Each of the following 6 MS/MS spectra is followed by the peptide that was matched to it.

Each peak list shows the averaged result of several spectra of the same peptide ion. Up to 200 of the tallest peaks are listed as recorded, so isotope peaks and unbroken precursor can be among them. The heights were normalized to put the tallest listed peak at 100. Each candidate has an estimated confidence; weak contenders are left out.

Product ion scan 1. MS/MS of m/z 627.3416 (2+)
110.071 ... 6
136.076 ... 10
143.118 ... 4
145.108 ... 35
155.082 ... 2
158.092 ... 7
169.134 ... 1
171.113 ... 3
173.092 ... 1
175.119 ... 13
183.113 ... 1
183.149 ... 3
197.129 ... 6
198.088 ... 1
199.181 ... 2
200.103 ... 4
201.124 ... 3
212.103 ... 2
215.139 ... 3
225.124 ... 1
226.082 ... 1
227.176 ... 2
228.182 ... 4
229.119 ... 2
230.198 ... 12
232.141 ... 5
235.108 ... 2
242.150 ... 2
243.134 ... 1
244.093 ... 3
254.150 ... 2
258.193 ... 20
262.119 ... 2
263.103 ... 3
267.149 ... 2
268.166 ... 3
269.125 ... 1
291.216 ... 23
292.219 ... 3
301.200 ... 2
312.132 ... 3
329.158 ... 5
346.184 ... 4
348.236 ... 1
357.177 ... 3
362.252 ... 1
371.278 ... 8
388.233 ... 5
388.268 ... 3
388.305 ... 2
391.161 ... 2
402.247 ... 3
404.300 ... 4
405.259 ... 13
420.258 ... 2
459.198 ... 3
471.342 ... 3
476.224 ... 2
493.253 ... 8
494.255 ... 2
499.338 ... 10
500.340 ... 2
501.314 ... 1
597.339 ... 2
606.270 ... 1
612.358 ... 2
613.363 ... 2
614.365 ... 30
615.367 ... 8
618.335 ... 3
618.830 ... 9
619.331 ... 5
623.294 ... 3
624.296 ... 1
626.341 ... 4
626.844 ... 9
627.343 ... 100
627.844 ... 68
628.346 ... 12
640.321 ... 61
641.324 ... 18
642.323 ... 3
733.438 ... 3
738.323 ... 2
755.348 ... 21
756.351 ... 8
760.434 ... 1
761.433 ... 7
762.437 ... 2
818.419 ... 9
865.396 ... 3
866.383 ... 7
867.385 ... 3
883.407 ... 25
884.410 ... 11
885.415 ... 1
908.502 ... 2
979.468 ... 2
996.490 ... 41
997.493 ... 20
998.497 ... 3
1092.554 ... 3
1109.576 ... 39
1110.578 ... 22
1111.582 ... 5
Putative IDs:
1. (itraq4)-LLQDFFNGR	0.99
Share of listed intensity explained: 73%
Annotation: y1 (175.119), y2 (232.141), y3 (346.184), y4 (493.253), y5 (640.321), y6 (755.348), y7 (883.407), y8 (996.490), b1 (258.193), b2 (371.278), b3 (499.338), b4 (614.365), b5 (761.433), b6 (908.502), y1-NH3 (158.092), y3-NH3 (329.158), y4-NH3 (476.224), y5-NH3 (623.294), y6-NH3 (738.323), y7-H2O (865.396), y7-NH3 (866.383), y8-NH3 (979.468), b4-NH3 (597.339), a1 (230.198), a3 (471.342), a5 (733.438), precursor-H2O^2+ (618.335), precursor-NH3^2+ (618.830), precursor^2+ (627.343), DF-CO internal (235.108), LQ internal (242.150), QD internal (244.093), FN internal (262.119), DF internal (263.103), LQD internal (357.177), QDF internal (391.161), cleaved tag (145.108), y4 M+1 (494.255), b3 M+1 (500.340), b4 M+1 (615.367), precursor-NH3^2+ M+1 (619.331), y5-NH3 M+1 (624.296), precursor^2+ M+1 (627.844), precursor^2+ M+2 (628.346), y5 M+1 (641.324), y5 M+2 (642.323), y6 M+1 (756.351), b5 M+1 (762.437), y7-NH3 M+1 (867.385), y7 M+1 (884.410), y7 M+2 (885.415), y8 M+1 (997.493), y8 M+2 (998.497)

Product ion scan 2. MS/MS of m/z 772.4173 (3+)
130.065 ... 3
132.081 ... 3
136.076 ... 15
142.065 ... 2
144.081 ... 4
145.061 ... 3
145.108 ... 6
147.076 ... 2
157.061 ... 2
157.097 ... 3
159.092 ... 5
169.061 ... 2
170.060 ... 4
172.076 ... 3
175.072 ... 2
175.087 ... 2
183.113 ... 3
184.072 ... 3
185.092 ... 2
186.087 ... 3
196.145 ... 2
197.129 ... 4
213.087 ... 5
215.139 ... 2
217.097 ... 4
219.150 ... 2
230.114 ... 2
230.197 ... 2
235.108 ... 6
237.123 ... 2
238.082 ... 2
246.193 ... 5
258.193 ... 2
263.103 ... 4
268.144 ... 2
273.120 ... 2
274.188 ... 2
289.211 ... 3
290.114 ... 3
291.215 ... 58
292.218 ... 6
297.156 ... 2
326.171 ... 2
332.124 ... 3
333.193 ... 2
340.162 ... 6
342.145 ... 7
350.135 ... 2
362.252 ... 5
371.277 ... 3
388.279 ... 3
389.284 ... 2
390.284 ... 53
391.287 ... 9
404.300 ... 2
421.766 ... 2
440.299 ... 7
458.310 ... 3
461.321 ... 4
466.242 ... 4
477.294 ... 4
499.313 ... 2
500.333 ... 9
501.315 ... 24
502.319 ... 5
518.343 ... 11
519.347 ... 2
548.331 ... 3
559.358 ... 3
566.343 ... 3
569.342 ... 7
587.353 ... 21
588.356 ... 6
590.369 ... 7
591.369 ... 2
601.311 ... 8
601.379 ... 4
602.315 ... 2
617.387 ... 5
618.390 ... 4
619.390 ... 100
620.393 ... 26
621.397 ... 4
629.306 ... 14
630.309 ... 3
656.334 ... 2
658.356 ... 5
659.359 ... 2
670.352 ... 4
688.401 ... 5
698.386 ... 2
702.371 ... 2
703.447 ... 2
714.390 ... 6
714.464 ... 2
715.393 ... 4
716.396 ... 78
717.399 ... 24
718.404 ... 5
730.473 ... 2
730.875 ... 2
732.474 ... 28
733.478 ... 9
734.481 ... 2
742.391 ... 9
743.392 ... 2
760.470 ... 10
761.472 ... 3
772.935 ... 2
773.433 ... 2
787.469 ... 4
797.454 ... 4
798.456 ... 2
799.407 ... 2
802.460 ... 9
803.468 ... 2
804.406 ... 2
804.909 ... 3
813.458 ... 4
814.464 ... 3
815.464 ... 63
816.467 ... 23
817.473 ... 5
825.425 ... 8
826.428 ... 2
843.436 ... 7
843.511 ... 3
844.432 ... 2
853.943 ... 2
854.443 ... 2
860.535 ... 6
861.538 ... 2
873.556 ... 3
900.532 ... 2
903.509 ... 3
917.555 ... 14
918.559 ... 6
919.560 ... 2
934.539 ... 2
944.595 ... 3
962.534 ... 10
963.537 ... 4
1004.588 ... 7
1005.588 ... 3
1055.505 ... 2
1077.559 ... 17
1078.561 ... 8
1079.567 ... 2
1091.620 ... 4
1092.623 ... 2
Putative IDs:
1. (itraq4)-LLSEEVFDFSSGQITQVK(itraq4)	0.99
Share of listed intensity explained: 72%
Annotation: y1 (291.215), y2 (390.284), y3 (518.343), y4 (619.390), y5 (732.474), y6 (860.535), y7 (917.555), y8 (1004.588), y9 (1091.620), b1 (258.193), b2 (371.277), b3 (458.310), b4 (587.353), b5 (716.396), b6 (815.464), b7 (962.534), b8 (1077.559), y1-NH3 (274.188), y3-H2O (500.333), y3-NH3 (501.315), y4-H2O (601.379), y5-H2O (714.464), y6-NH3 (843.511), y6-H2O^2+ (421.766), y7-NH3 (900.532), b3-H2O (440.299), b4-H2O (569.342), b5-H2O (698.386), b6-H2O (797.454), a1 (230.197), a4 (559.358), a5 (688.401), a6 (787.469), a7 (934.539), SG internal (145.061), SS-CO internal (147.076), SS-H2O internal (157.061), SS internal (175.072), GQ internal (186.087), IT-H2O internal (197.129), IT internal (215.139), FS-H2O internal (217.097), TQ internal (230.114), FS internal (235.108), FD internal (263.103), SGQ internal (273.120), DFS-H2O internal (332.124), DFS internal (350.135), cleaved tag (145.108), y1 M+1 (292.218), y2 M+1 (391.287), y3-NH3 M+1 (502.319), y3 M+1 (519.347), b4 M+1 (588.356), y4 M+1 (620.393), y4 M+2 (621.397), b5 M+1 (717.399), b5 M+2 (718.404), y5 M+1 (733.478), y5 M+2 (734.481), b6-H2O M+1 (798.456), b6 M+1 (816.467), b6 M+2 (817.473), y6 M+1 (861.538), y7 M+1 (918.559), y7 M+2 (919.560), b7 M+1 (963.537), y8 M+1 (1005.588), b8 M+1 (1078.561), b8 M+2 (1079.567), y9 M+1 (1092.623)

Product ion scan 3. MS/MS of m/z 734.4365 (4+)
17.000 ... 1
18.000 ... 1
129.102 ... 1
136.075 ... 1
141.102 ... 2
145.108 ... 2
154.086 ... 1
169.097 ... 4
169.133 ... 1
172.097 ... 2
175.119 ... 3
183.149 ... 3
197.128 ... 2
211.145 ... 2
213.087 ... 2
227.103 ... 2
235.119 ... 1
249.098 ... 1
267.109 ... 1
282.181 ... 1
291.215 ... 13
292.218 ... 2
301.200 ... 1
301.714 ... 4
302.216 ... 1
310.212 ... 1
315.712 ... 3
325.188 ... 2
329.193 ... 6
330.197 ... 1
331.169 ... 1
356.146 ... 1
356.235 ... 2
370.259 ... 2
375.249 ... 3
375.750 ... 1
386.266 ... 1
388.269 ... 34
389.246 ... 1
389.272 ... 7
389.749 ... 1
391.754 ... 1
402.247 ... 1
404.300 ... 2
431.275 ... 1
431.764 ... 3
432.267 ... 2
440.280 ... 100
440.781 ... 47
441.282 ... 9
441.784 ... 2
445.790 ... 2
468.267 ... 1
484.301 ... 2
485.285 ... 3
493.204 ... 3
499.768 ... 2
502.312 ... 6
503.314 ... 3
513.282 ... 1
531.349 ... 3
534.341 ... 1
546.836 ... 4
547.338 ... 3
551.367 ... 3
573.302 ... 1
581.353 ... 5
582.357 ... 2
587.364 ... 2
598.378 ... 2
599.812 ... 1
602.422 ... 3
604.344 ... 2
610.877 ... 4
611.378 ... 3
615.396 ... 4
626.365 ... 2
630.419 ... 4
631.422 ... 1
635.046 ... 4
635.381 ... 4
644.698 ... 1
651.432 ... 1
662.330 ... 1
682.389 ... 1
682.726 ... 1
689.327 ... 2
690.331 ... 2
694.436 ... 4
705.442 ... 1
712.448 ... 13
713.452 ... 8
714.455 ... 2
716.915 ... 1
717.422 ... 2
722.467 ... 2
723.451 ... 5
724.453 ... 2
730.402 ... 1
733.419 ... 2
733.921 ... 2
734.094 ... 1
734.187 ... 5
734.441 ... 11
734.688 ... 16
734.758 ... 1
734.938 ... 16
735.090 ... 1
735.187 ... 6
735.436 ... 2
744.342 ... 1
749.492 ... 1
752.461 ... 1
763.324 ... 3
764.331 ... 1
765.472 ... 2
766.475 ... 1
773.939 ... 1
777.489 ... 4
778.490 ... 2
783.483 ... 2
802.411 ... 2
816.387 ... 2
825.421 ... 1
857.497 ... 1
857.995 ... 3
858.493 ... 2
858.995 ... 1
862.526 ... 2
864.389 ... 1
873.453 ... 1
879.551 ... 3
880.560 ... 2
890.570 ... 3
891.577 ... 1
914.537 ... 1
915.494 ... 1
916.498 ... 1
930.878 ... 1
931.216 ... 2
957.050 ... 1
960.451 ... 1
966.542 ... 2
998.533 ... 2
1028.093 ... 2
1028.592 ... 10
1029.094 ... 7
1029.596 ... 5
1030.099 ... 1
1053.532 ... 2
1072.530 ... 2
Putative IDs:
1. (itraq4)-K(itraq4)NVFIIGATNRPDIIDPAILRPGR	0.99
Share of listed intensity explained: 59%
Annotation: y1 (175.119), y3 (329.193), y5 (598.378), y6^2+ (356.235), y7^2+ (391.754), y8 (879.551), y8^2+ (440.280), y11^2+ (610.877), y13^2+ (716.915), y18^2+ (966.542), y18^3+ (644.698), y19^3+ (682.389), b2 (531.349), b3 (630.419), b3^2+ (315.712), b4 (777.489), b4^2+ (389.246), b5 (890.570), b5^2+ (445.790), b13^2+ (857.995), b14^2+ (914.537), b16^2+ (1028.592), y4-NH3 (468.267), y5-NH3 (581.353), y6-NH3 (694.436), y7-NH3 (765.472), y8-NH3 (862.526), y8-NH3^2+ (431.764), a3 (602.422), a4 (749.492), precursor^4+ (734.441), PA-CO internal (141.102), PA internal (169.097), PD internal (213.087), PAI internal (282.181), PAILR internal (551.367), cleaved tag (145.108), y3 M+1 (330.197), b4^2+ M+1 (389.749), y8-NH3^2+ M+1 (432.267), y8^2+ M+1 (440.781), y8^2+ M+2 (441.282), y8^2+ M+3 (441.784), y5-NH3 M+1 (582.357), y11^2+ M+1 (611.378), b3 M+1 (631.422), y19^3+ M+1 (682.726), y13^2+ M+1 (717.422), precursor^4+ M+1 (734.688), precursor^4+ M+2 (734.938), precursor^4+ M+3 (735.187), y7-NH3 M+1 (766.475), b4 M+1 (778.490), b13^2+ M+1 (858.493), b13^2+ M+2 (858.995), y8 M+1 (880.560), b5 M+1 (891.577), b16^2+ M+1 (1029.094), b16^2+ M+2 (1029.596), b16^2+ M+3 (1030.099)

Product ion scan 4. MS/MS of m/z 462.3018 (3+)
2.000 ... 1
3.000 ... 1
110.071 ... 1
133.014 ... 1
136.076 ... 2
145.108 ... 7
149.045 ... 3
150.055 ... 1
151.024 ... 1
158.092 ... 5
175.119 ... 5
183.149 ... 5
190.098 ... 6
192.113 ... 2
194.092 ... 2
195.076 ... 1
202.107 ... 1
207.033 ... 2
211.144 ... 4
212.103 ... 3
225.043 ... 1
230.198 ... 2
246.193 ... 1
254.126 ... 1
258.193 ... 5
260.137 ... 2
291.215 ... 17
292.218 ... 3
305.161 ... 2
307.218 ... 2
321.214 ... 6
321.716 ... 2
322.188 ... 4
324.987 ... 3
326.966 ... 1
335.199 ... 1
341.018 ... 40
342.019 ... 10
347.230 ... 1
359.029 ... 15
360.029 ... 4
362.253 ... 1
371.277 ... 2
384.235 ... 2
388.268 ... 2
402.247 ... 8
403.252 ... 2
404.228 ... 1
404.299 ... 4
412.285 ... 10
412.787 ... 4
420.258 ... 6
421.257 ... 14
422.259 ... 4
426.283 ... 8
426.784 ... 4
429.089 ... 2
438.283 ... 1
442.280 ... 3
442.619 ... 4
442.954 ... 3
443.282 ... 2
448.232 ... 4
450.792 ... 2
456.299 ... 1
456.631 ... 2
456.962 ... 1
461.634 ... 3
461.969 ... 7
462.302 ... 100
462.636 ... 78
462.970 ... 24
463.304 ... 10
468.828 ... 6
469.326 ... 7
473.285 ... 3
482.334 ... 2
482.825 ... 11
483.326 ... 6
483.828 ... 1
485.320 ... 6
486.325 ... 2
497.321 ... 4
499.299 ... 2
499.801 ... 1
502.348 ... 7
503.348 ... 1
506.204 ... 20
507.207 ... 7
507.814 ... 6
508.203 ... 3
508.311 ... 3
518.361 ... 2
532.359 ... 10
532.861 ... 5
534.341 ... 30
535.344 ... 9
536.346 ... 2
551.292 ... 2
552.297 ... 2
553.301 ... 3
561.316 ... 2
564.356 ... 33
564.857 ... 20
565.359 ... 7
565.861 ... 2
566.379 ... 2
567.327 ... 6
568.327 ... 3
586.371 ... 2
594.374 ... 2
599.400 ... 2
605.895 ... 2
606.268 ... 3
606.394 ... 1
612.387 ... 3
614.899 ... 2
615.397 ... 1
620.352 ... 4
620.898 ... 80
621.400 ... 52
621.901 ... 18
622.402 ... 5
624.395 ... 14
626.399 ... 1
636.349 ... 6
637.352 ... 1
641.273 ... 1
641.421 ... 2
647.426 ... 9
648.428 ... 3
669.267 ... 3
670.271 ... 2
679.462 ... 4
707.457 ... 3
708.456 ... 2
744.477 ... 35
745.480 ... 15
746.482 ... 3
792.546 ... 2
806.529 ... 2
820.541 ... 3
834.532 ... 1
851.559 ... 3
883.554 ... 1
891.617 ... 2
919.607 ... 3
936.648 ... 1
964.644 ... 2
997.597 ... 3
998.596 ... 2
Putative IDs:
1. (itraq4)-LINRPIIVFR	0.99
Share of listed intensity explained: 53%
Annotation: y1 (175.119), y2 (322.188), y3 (421.257), y4 (534.341), y5 (647.426), y6 (744.477), y7^2+ (450.792), y8^2+ (507.814), y9^2+ (564.356), b1 (258.193), b2 (371.277), b3 (485.320), b4 (641.421), b4^2+ (321.214), b6 (851.559), b6^2+ (426.283), b7 (964.644), b7^2+ (482.825), b8^2+ (532.359), b9^2+ (605.895), y1-NH3 (158.092), y2-NH3 (305.161), y3-H2O (403.252), y3-NH3 (404.228), y7-NH3 (883.554), y7-NH3^2+ (442.280), y8-NH3 (997.597), y8-NH3^2+ (499.299), b4-NH3 (624.395), b6-NH3 (834.532), a1 (230.198), a7 (936.648), precursor-H2O^3+ (456.299), precursor-NH3^3+ (456.631), precursor^3+ (462.302), INR internal (384.235), cleaved tag (145.108), b4^2+ M+1 (321.716), y3 M+1 (422.259), b6^2+ M+1 (426.784), precursor-NH3^3+ M+1 (456.962), precursor^3+ M+1 (462.636), precursor^3+ M+2 (462.970), precursor^3+ M+3 (463.304), b7^2+ M+1 (483.326), b7^2+ M+2 (483.828), b3 M+1 (486.325), y8-NH3^2+ M+1 (499.801), y8^2+ M+1 (508.311), b8^2+ M+1 (532.861), y4 M+1 (535.344), y4 M+2 (536.346), y9^2+ M+1 (564.857), y9^2+ M+2 (565.359), y9^2+ M+3 (565.861), b9^2+ M+1 (606.394), y5 M+1 (648.428), y6 M+1 (745.480), y6 M+2 (746.482), y8-NH3 M+1 (998.596)

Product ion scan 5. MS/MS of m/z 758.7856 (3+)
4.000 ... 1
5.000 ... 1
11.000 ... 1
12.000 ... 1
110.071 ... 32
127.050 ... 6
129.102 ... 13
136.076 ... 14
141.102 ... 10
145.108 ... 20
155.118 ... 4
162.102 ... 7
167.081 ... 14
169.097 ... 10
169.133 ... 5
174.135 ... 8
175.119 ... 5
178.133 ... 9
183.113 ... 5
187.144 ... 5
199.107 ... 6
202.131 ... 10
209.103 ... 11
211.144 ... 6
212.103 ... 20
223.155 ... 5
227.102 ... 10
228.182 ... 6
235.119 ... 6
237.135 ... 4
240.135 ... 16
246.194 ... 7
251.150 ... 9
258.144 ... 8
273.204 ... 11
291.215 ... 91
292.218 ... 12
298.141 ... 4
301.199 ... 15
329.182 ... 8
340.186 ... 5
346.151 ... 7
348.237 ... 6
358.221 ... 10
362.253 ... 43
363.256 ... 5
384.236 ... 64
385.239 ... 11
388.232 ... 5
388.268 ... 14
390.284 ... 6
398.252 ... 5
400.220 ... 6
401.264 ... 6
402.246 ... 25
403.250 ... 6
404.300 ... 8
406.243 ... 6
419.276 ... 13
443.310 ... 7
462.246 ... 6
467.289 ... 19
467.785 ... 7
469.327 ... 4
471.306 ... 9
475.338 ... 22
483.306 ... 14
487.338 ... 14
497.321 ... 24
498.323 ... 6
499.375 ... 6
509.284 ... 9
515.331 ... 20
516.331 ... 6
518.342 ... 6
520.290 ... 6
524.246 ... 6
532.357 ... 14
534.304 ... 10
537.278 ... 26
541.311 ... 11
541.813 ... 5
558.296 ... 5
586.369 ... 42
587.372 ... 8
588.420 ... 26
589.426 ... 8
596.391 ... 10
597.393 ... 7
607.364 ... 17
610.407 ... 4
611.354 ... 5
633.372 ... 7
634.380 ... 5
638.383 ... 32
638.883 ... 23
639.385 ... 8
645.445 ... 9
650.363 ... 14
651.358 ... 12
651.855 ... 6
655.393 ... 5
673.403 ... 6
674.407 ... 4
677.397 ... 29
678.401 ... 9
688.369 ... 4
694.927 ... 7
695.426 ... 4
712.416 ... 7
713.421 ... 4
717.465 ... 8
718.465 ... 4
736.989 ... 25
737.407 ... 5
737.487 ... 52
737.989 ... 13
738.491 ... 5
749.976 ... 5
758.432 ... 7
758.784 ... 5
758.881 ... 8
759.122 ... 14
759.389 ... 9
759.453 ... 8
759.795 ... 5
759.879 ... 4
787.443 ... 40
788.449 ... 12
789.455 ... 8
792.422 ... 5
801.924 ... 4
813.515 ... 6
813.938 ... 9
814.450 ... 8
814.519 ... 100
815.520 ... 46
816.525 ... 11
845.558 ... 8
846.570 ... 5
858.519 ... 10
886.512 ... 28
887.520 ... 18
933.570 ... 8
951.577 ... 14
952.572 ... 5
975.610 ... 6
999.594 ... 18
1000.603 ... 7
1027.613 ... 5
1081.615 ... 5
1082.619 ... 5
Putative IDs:
1. (itraq4)-GVTIASGGVLPNIHPELLAK(itraq4)	0.99
Share of listed intensity explained: 59%
Annotation: y1 (291.215), y2 (362.253), y3 (475.338), y4 (588.420), y5 (717.465), y6 (814.519), y7 (951.577), y10^2+ (638.383), y11^2+ (694.927), b1 (202.131), b2 (301.199), b3 (402.246), b4 (515.331), b5 (586.369), b6 (673.403), b8 (787.443), b9 (886.512), b10 (999.594), y7-H2O (933.570), y7-H2O^2+ (467.289), b3-H2O (384.236), b4-H2O (497.321), b6-H2O (655.393), b7-H2O (712.416), a1 (174.135), a2 (273.204), a4 (487.338), a8 (759.453), a9 (858.519), precursor^3+ (758.784), PE-CO internal (199.107), LP internal (211.144), PN internal (212.103), IH-CO internal (223.155), PE internal (227.102), HP internal (235.119), IH internal (251.150), IASG internal (329.182), PEL internal (340.186), VTIA internal (385.239), PNIH internal (462.246), imm(H) (110.071), cleaved tag (145.108), y1 M+1 (292.218), y2 M+1 (363.256), b3 M+1 (403.250), y7-H2O^2+ M+1 (467.785), b4-H2O M+1 (498.323), b4 M+1 (516.331), b5 M+1 (587.372), y4 M+1 (589.426), y10^2+ M+1 (638.883), y10^2+ M+2 (639.385), b6 M+1 (674.407), y11^2+ M+1 (695.426), b7-H2O M+1 (713.421), y5 M+1 (718.465), b8 M+1 (788.449), b8 M+2 (789.455), y6 M+1 (815.520), y6 M+2 (816.525), b9 M+1 (887.520), y7 M+1 (952.572), b10 M+1 (1000.603)

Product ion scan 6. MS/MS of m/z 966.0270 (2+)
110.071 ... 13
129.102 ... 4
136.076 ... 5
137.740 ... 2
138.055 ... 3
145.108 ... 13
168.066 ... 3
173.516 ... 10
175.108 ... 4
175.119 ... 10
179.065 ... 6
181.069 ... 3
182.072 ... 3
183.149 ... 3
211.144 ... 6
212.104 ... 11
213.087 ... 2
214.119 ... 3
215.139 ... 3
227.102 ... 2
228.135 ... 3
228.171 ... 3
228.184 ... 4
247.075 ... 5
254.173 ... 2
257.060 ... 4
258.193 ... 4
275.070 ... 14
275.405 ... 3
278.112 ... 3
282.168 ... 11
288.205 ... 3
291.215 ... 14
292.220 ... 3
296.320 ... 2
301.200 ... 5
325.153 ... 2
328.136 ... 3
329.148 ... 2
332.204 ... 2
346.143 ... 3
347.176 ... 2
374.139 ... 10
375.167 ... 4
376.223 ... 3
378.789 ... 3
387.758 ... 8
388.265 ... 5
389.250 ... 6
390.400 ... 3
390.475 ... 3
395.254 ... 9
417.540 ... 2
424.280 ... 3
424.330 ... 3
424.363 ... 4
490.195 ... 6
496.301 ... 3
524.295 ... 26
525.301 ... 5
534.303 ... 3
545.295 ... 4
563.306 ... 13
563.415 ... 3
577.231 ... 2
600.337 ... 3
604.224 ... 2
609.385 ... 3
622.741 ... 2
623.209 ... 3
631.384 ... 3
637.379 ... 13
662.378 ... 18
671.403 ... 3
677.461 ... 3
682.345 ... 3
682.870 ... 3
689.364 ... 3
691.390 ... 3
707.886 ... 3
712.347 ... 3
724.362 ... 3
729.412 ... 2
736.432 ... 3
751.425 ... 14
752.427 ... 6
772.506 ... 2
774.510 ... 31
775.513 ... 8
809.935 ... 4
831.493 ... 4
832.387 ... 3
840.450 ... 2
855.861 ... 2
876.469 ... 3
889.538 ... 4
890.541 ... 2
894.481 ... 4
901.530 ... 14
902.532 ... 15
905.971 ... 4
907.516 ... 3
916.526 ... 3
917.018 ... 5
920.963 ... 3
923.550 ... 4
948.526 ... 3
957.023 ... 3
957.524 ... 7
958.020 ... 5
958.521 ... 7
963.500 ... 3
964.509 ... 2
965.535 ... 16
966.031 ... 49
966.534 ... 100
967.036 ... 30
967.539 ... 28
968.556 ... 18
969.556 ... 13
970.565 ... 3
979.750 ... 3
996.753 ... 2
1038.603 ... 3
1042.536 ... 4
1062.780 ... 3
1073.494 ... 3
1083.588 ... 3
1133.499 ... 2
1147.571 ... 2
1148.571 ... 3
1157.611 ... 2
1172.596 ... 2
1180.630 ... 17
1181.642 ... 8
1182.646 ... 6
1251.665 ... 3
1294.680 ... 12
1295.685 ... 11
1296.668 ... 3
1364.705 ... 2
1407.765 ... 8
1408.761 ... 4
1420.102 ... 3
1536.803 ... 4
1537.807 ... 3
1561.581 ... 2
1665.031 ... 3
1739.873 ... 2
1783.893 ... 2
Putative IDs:
1. (itraq4)-HLEINPDHSIIETLR	0.99
Share of listed intensity explained: 51%
Annotation: y1 (175.119), y2 (288.205), y3 (389.250), y5 (631.384), y7 (831.493), y8 (968.556), y9 (1083.588), y10 (1180.630), y11 (1294.680), y12 (1407.765), y13 (1536.803), b1 (282.168), b2 (395.254), b3 (524.295), b4 (637.379), b5 (751.425), b7 (963.500), a1 (254.173), a3 (496.301), a4 (609.385), precursor-H2O^2+ (957.023), precursor-NH3^2+ (957.524), precursor^2+ (966.031), imm(H) (110.071), cleaved tag (145.108), b3 M+1 (525.301), b5 M+1 (752.427), precursor-NH3^2+ M+1 (958.020), precursor-NH3^2+ M+2 (958.521), b7 M+1 (964.509), precursor^2+ M+1 (966.534), precursor^2+ M+2 (967.036), precursor^2+ M+3 (967.539), y8 M+1 (969.556), y8 M+2 (970.565), y10 M+1 (1181.642), y10 M+2 (1182.646), y11 M+1 (1295.685), y11 M+2 (1296.668), y12 M+1 (1408.761), y13 M+1 (1537.807)

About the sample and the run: The material is from Plasmodium falciparum. Tandem mass spectra were obtained by HCD.